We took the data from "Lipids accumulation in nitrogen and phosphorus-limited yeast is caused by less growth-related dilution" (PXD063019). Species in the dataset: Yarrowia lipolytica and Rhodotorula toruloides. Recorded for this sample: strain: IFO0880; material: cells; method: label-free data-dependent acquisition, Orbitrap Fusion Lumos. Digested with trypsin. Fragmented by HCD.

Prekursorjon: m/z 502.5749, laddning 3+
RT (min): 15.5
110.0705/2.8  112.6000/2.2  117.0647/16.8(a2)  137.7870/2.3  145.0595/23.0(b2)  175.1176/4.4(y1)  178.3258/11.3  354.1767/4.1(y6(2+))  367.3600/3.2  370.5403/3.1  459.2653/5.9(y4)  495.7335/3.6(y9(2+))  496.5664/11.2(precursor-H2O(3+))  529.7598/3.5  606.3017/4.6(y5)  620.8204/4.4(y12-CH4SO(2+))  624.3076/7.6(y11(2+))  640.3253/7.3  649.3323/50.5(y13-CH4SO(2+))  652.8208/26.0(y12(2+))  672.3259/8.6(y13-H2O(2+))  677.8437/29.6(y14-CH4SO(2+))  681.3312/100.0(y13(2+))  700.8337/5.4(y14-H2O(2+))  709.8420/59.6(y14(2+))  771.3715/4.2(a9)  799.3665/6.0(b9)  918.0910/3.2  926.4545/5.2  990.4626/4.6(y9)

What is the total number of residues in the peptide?
15 amino acid residues.

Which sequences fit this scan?
SGGGTRPGETM[Oxidation]NGLR
ID confidence: almost certain, 99%

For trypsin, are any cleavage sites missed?
Zero missed sites.